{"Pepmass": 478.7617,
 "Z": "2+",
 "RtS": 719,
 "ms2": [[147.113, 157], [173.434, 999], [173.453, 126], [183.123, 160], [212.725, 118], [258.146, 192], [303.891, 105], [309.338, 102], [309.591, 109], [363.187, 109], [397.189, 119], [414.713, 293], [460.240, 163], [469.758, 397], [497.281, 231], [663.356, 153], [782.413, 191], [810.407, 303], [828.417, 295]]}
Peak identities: 147.11 y1, 183.12 b1, 258.15 y2-H2O, 363.19 y3, 397.19 b7-NH3 2+, 460.24 y4, 469.76 prec-H2O 2+, 497.28 b4, 663.36 b6-H2O, 782.41 a7, 810.41 b7
Potential peptides:
- [Delta:H(2)C(2)]-REGKPSEK - fair, 80%
- none of these - speculative, 20%
Observed mass: 955.509 Da

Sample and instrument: The sample is from Clostridioides difficile 630. Experimental condition: strain: 630; material: cell lysate; extract: RNA-bait pull-down eluate (streptavidin beads). Proteolytic enzyme: trypsin. MS instrument: Orbitrap Fusion | fragmentation: HCD.